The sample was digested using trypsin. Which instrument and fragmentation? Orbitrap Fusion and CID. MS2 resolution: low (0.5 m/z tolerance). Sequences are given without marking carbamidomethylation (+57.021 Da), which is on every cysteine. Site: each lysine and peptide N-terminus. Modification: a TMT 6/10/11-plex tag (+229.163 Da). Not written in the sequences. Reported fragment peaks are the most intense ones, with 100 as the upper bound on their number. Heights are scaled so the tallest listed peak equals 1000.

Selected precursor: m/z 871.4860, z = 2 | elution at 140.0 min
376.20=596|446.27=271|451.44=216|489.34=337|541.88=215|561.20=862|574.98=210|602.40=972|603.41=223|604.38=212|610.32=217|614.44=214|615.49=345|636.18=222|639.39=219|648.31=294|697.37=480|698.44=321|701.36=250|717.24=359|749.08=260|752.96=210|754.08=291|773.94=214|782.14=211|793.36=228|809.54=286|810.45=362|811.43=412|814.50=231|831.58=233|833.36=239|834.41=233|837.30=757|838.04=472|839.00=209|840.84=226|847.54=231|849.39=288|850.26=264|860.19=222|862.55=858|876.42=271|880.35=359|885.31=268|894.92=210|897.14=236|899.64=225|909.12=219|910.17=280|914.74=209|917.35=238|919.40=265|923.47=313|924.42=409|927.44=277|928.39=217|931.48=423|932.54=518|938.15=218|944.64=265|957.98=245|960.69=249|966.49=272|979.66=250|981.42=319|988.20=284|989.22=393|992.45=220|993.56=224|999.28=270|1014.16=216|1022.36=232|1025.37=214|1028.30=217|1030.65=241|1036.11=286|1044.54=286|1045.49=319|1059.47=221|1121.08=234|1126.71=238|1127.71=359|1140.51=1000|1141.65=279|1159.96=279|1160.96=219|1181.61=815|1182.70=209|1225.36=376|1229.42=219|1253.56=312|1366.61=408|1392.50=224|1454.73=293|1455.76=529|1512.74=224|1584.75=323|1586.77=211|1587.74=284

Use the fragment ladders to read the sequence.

A neutral mass of 1740.957 Da follows from the precursor at m/z 871.4860 with charge 2+.

y ladder as read from the C-terminus, with water plus a proton (19.018) as the base:
y1 376.20: +357.18 = K(+229.16)
y2 489.34: +113.14 = L/I
y3 602.40: +113.06 = L/I
y5 880.35: +277.95 = possibly D + Y, or F + M, or M + M(+15.99) (order not shown)
y6 993.56: +113.21 = L/I
y8 1181.61: +188.05 = possibly G + M, or S + T (order not shown)
Gap from the last y ion to MH+: 560.35 = an open gap

Beginning at a proton (1.007), read the b ions from the N-terminus:
b2 446.27: +445.26 = possibly D + T, or E + S, after taking off the terminal +229.16 (order not shown)
b3 561.20: +114.93 = D
b4 648.31: +87.11 = S
b 1025.37: +377.06 = an open gap
b 1140.51: +115.14 = D
b 1253.56: +113.05 = L/I
b 1366.61: +113.05 = L/I
Mass difference, last b ion to MH+ minus H2O: 357.34 = K(+229.16)

b 648.31 plus y 993.56 differs from the neutral mass plus two protons by 101.10 = T
b 1025.37 plus y 880.35 differs from the neutral mass plus two protons by 162.75 = Y

So far the sequence reads <445.26>DSTLYDLLK, with masses in place of the unread parts. Mass does not tell L from I, so L stands for either.

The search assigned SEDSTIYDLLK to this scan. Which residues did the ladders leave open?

The gap of 445.26 is [TMT6plex]-SE, calculated 445.238.
Total: 1740.955 Da calculated, 1740.957 Da from the precursor.

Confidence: high
Peak identities: y1 376.20 | y2 489.34 | y3 602.40 | y5 880.35 | y6 993.56 | y8 1181.61 | b2 446.27 | b3 561.20 | b4 648.31 | b7 1025.37 | b8 1140.51 | b9 1253.56 | b10 1366.61 | parent-H2O 2+ 862.55 | y3 13C 603.41 | b8 13C 1141.65 | y8 13C 1182.70